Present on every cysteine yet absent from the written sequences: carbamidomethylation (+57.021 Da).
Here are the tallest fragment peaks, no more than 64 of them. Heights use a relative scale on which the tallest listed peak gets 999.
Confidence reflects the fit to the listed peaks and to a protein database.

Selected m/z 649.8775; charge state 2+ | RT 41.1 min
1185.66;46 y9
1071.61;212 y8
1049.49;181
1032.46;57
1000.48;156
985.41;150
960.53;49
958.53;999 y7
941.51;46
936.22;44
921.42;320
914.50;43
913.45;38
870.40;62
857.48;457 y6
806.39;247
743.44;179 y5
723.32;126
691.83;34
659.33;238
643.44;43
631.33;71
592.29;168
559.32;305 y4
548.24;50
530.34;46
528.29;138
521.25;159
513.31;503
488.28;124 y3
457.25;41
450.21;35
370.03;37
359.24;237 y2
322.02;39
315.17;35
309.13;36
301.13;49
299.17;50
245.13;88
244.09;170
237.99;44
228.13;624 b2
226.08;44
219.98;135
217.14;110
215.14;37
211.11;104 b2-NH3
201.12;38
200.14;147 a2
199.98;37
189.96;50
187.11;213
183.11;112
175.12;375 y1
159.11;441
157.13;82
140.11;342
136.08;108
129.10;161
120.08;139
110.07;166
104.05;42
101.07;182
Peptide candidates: {"LNITNK[Propionyl]AEK[Propionyl]R": "fairly confident"}
Mods: propionylation on K6 and propionylation on K9 | Elemental formula: C56H99N17O18 | Calculated mass: 1297.7354 Da | Precursor mass error: +3.9 ppm | Cleavages seen: 9 of 9 | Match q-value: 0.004 | Species: Saccharomyces cerevisiae | Precursor neutral mass: 1297.740 Da

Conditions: Organism of origin: Saccharomyces cerevisiae. Proteins were cut into peptides with trypsin. Measured on Q Exactive HF.